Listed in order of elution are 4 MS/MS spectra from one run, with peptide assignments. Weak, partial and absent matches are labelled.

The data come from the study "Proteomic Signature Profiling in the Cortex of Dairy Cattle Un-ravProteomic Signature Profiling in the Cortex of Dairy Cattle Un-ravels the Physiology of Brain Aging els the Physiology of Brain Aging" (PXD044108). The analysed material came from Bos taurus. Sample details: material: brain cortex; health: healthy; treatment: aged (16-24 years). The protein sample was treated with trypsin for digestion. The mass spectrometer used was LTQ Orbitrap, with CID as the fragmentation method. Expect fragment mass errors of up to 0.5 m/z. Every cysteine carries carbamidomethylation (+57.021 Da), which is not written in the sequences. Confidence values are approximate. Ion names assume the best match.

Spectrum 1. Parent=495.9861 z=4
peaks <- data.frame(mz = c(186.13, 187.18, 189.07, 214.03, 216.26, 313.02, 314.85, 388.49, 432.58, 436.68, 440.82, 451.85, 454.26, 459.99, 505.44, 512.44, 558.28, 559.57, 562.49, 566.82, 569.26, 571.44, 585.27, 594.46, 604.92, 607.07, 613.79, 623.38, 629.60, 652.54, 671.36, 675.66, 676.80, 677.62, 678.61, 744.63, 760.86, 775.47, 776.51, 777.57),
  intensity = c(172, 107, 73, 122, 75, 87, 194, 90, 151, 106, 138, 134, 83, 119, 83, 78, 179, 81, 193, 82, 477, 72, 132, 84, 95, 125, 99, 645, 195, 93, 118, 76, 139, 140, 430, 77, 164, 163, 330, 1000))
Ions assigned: nothing assigned
Match: unidentified

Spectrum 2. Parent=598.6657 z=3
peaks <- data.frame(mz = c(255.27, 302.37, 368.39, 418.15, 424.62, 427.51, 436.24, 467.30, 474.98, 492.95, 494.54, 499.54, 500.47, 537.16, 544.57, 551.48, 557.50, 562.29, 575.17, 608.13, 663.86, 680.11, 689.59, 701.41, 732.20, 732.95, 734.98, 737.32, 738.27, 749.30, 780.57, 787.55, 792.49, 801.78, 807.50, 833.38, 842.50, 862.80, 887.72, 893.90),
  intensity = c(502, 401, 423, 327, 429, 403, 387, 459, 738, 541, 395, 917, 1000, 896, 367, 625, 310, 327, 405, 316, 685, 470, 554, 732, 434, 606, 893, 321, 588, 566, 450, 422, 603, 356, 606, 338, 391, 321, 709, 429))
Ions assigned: nothing assigned
Match: not identified

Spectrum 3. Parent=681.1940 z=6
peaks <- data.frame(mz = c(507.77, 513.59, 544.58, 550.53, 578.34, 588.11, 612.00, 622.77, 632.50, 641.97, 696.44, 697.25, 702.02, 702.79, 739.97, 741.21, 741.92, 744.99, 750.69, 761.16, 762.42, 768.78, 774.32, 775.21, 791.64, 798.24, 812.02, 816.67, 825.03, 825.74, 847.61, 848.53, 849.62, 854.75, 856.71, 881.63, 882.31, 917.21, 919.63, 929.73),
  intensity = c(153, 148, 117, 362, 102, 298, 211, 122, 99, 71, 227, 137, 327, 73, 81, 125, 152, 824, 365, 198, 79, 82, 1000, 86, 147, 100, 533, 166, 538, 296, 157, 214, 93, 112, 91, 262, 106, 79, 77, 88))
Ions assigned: nothing assigned
Match: unknown

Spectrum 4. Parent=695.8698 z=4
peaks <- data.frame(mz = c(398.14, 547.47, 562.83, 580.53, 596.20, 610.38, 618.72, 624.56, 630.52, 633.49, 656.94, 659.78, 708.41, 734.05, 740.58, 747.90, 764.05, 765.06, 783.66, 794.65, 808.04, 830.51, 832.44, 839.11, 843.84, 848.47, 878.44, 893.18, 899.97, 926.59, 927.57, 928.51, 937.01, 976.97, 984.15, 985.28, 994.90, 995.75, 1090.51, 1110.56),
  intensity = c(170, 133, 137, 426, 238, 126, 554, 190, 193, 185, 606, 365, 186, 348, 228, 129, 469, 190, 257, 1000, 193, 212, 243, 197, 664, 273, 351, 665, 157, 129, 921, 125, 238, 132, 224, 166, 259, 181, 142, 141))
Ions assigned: nothing assigned
Match: unknown